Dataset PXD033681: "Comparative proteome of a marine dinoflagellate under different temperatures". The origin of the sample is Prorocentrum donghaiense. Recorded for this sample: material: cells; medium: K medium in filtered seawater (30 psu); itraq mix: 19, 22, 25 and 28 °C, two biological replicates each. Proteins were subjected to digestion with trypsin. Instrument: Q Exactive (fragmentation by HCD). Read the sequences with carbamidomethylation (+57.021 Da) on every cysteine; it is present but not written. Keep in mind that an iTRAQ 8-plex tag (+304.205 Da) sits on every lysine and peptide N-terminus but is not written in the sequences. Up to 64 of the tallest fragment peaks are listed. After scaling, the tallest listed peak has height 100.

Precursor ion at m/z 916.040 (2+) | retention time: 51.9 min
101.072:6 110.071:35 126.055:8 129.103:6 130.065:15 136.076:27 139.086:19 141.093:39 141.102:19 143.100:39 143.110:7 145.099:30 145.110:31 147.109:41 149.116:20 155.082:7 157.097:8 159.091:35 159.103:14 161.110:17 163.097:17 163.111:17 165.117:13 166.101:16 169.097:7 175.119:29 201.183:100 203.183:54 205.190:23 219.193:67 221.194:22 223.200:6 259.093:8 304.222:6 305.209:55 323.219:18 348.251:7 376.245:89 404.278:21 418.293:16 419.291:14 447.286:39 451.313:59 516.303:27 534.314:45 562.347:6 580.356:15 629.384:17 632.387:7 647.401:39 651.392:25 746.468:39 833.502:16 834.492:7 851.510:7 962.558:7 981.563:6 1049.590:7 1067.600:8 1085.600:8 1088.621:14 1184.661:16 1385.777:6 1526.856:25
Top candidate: AASIVSFSIAEK
Confidence in the match: almost certain
Formula: C69[13C]14H139N19[15N]2O24 | Calculated monoisotopic mass: 1830.0712 Da | Cleavages seen: 11 of 11 | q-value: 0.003 | Precursor neutral mass: 1830.065 Da | Order not fixed by the main ion series: none
Identified fragments: b1 (376.245), y1 (451.313), tag ion (305.209), b3 (534.314), b5 (746.468), b4 (647.401), b2 (447.286), b3-H2O (516.303), y3 (651.392), b4-H2O (629.384), b6 (833.502), y8 (1184.661), y2 (580.356), a2 (419.291), y7 (1085.600), b8 (1067.600), y5 (851.510), b8-H2O (1049.590), b7-H2O (962.558), a1 (348.251), y5-NH3 (834.492), y2-H2O (562.347), y6-NH3 (981.563)